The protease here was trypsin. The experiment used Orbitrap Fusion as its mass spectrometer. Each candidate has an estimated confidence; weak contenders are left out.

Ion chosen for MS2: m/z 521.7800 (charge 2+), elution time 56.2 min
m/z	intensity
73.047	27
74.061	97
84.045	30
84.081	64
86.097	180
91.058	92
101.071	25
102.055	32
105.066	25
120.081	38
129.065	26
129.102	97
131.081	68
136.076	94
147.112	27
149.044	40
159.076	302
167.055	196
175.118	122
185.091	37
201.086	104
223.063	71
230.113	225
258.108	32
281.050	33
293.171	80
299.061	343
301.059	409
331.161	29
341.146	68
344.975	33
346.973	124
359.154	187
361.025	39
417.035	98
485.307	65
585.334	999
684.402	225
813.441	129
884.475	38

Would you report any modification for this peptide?
Negative.

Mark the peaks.
y1 175.118 | y5 585.334 | y5(2+) 293.171 | y6 684.402 | y7 813.441 | y8 884.475 | b2 159.076 | b3 230.113 | b4 359.154 | b4-H2O 341.146 | a1 74.061 | a2 131.081 | a4 331.161 | int. GA-CO 101.071 | int. GA 129.065 | int. AE 201.086 | int. GAE 258.108 | Imm-E-H2O 84.045 | Imm-L/I 86.097 | Imm-E 102.055

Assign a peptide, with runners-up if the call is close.
TGAEVPALER
P(correct): 99%